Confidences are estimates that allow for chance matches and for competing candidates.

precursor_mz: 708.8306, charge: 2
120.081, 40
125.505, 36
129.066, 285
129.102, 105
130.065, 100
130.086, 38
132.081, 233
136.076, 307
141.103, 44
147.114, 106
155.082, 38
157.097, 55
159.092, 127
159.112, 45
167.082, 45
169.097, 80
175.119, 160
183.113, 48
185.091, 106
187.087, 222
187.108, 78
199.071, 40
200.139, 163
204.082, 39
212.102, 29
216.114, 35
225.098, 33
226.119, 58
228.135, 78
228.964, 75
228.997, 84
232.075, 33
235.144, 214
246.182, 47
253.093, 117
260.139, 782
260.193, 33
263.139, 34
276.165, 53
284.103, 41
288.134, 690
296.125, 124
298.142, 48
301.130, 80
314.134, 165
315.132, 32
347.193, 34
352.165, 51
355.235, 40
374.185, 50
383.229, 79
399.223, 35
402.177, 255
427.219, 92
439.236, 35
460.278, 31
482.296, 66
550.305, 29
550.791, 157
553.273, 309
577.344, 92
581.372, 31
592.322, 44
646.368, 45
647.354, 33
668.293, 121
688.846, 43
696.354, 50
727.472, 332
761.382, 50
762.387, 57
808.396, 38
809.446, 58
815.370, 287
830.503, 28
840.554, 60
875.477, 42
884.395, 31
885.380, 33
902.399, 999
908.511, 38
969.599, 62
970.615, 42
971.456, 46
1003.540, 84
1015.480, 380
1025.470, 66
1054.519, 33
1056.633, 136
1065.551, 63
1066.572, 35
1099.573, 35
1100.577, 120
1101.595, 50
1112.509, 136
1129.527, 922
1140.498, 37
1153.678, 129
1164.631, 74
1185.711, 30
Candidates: {"TWNISFDNYTR": 0.99}
Molecular formula: C64H89N17O20
Theoretical neutral mass: 1415.6470 Da
Explained intensity: 52%
Backbone bonds with an ion: 9 of 10
Observed mass: 1415.647 Da
Ions assigned:
120.081: F immonium
136.076: Y immonium
159.092: W immonium
175.119: y1
200.139: internal NI-28
228.135: internal NI
260.139: a2
276.165: y2
288.134: b2
301.130: internal WN
374.185: a3
402.177: b3
439.236: y3
553.273: y4
668.293: y5
815.370: y6
884.395: y7-18
885.380: y7-17
902.399: y7
1015.480: y8
1112.509: y9-17
1129.527: y9

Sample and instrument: Recorded for this sample: organism: Metallosphaera javensis and Candidatus Micrarchaeota ARM-1; material: whole cells; treatment: co-culture with symbiont ARM-1. The proteins underwent trypsin digestion. Setup: Orbitrap Exploris 480, HCD.